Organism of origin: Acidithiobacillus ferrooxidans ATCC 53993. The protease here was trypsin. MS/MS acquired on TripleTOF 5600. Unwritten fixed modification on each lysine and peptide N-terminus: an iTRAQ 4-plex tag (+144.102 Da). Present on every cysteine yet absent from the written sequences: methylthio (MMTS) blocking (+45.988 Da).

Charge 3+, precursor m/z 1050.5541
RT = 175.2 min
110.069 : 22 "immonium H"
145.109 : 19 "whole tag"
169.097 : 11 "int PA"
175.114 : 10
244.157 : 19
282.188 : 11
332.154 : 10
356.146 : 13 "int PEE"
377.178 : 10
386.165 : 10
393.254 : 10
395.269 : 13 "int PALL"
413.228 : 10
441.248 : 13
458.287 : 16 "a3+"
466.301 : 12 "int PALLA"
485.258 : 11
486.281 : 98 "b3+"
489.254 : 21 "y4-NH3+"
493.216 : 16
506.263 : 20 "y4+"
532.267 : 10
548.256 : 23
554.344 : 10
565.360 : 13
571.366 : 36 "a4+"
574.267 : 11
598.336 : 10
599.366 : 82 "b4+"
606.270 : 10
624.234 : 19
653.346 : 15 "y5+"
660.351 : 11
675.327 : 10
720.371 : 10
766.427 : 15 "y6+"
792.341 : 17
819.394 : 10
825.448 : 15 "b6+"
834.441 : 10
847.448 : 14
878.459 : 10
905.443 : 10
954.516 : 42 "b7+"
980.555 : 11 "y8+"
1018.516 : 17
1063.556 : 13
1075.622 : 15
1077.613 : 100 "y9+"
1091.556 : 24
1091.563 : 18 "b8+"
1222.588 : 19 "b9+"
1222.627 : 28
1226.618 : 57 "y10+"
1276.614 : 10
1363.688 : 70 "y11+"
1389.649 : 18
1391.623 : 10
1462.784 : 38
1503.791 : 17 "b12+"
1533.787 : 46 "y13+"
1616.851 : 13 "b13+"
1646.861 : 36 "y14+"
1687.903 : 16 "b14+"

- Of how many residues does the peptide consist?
  Its length is 26 residues.

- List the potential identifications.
  VQNIPEEHMPALLAVHCPTILFPYAR
Reliability: 0.99